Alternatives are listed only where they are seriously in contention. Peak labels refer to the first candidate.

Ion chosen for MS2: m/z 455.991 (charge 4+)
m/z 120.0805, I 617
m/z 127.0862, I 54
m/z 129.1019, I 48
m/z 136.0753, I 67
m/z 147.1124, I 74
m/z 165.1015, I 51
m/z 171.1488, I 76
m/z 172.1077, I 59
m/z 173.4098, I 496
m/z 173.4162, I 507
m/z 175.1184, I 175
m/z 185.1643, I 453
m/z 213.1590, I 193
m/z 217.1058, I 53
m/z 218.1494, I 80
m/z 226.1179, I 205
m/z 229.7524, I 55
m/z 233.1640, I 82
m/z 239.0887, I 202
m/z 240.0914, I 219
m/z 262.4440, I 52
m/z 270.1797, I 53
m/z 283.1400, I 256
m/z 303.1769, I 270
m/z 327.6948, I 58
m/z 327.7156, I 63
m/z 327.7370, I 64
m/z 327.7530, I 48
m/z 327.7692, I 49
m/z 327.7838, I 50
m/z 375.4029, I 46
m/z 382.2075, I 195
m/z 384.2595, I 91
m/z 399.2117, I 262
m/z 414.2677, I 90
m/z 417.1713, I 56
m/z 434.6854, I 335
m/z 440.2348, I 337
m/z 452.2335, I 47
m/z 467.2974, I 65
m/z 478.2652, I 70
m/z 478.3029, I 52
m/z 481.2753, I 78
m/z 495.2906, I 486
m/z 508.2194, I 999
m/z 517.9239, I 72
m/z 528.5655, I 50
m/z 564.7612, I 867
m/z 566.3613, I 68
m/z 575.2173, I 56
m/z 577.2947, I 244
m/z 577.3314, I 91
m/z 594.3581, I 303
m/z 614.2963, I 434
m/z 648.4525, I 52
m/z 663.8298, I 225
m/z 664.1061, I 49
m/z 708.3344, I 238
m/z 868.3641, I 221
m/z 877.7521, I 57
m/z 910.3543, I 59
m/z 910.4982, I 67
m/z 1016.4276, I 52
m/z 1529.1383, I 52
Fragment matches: immonium F at 120.0805, y1 at 175.1184, a2 at 185.1643, b2 at 213.1590, PQ internal at 226.1179, b3 at 270.1797, GPQ internal at 283.1400, y2 at 303.1769, VGPQ internal at 382.2075, y6++ at 434.6854, y3 at 440.2348, a5 at 467.2974, b5-NH3 at 478.2652, b5 at 495.2906, y7++ at 508.2194, y12+++ at 517.9239, y8++ at 564.7612, a6 at 566.3613, y4 at 577.2947, b6-NH3 at 577.3314, b6 at 594.3581, y9++ at 614.2963, y10++ at 663.8298, y5 at 708.3344, y6 at 868.3641
Proposed sequence: IVGPQVVIFC[Carbamidomethyl]MHHQR (confidence 99%)
Theoretical neutral mass: 1819.9338 Da
Explained intensity: 67%
Bond coverage: 12 of 14
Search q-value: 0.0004
Protein match: DNA topoisomerase 2-binding protein 1 (TOPBP1, Q92547)
Protein's organism: Homo sapiens

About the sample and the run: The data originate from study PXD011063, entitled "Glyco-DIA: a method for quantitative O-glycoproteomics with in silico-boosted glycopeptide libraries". Species sampled: Homo sapiens. Conditions of this sample: material: cells; extract: tryptic digest, VVA lectin enrichment (Tn glycopeptides). Proteolytic enzyme: trypsin. Measured on Orbitrap Fusion (HCD).